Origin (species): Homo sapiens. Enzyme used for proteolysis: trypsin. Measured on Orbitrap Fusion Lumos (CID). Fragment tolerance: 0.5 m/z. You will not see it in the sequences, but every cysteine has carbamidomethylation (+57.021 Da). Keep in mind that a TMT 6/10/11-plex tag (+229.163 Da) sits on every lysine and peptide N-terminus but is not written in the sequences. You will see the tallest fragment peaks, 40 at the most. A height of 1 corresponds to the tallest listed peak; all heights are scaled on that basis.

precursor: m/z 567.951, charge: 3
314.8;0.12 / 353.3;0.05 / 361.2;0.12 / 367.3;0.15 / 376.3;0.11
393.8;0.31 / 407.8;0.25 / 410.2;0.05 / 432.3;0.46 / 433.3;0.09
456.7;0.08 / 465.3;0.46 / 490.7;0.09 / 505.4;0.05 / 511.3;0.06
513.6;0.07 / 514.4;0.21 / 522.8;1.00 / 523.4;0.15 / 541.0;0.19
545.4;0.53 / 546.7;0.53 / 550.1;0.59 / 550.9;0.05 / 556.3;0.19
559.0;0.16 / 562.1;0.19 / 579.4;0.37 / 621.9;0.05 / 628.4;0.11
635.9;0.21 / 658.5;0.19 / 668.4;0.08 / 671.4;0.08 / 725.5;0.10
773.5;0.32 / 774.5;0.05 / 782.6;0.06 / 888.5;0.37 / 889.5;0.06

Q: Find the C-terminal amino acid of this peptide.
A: Residue: arginine (R).

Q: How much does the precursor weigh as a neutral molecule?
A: The m/z less the proton mass (1.00728), all multiplied by 3, is 1700.831 Da.

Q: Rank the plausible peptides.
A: HM[Oxidation]NWDDLLAWR
P(correct): 0.99
Other candidates: -

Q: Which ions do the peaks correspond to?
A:
b3++ 314.8
y2 361.2
b1 367.3
b4++ 407.8
y3 432.3
y3 iso1 433.3
b5++ 465.3
b6++ 522.8
y4 545.4
precursor-H2O+++ 562.1
b7++ 579.4
b3 628.4
b8++ 635.9
y5 658.5
y10++ 668.4
b9++ 671.4
y6 773.5
y6 iso1 774.5
y7 888.5
y7 iso1 889.5